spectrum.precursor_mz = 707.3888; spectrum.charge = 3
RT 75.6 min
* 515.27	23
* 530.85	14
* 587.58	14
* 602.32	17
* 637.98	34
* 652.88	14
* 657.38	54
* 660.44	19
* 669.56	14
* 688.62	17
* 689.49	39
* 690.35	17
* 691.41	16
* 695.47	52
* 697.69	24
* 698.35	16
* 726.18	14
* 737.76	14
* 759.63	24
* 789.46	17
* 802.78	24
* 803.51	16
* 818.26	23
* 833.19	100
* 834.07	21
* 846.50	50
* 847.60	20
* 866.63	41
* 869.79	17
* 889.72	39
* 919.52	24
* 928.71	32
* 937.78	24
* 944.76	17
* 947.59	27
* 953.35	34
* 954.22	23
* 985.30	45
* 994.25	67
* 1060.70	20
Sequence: ITDLFISQAAITGESAILEK [45%]; ITDLFISQAAITGESAIIEK [45%]
The sequence fits with Ile and with Leu.
Annotated peaks, assuming the first:
ion	m/z
y8	846.50
b17++	866.63
b12++	637.98
y18++	953.35
y9	947.59
y10 or b10	1060.70
y8 isotope	847.60
y6	660.44
y7	789.46
y18-H2O++	944.76
b11++	587.58
y10++ or b10++	530.85

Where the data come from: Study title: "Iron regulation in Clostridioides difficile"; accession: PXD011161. Sample: Clostridioides difficile 050-P50-2011. The study examines how Clostridioides difficile adapts to iron limitation and what role the ferric uptake regulator Fur plays, using transcriptomics, proteomics and metabolomics. Wild type and a fur mutant were grown in minimal medium with low (0.2 µM) or high (15 µM) iron and harvested in exponential phase. Sample details: material: cells (cytoplasmic proteome); genotype: wild type; treatment: low iron; dose: 0.2 µM iron; time: exponential growth phase; medium: Clostridium difficile minimal medium (CDMM). Digestion protease: trypsin. Instrument used: LTQ Orbitrap Elite. Fragmentation used: CID. Fragments were measured at unit resolution, so match them within 0.5 m/z.